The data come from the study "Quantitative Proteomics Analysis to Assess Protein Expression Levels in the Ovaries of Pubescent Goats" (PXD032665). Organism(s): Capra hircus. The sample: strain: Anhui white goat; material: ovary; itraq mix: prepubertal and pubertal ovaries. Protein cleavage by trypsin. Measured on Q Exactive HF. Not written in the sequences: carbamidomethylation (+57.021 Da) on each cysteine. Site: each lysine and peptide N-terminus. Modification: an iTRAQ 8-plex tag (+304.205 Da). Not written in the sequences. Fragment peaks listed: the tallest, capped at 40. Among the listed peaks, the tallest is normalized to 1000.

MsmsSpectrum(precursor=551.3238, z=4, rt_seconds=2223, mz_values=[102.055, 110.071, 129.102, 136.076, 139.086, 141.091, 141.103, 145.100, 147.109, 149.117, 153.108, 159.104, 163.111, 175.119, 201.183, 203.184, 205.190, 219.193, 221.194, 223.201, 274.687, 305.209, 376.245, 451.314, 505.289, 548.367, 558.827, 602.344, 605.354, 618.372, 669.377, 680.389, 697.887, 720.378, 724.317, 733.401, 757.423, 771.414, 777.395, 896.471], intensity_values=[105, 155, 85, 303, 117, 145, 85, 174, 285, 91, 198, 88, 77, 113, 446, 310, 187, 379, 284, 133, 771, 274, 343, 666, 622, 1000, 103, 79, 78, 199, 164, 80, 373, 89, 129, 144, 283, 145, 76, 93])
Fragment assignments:
451.314,y1
548.367,y2
274.687,y2++
376.245,b1
505.289,b2
618.372,b3
733.401,b4
669.377,b7++
697.887,b8++
771.414,b9++
605.354,int N[+0.9840]GK
720.378,int N[+0.9840]GKD
102.055,imm(E)
305.209,intact tag
Top candidate: AELN[+0.9840]GKDGFIPK
Confidence: very strong
Also possible: -
Chemical formula: C79[13C]21H164N23[15N]3O28
Calculated mass: 2201.2824 Da
Precursor mass error: -7.4 ppm
Intensity explained: 52%
Bond coverage: 9 of 11
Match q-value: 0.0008
Measured neutral mass: 2201.266 Da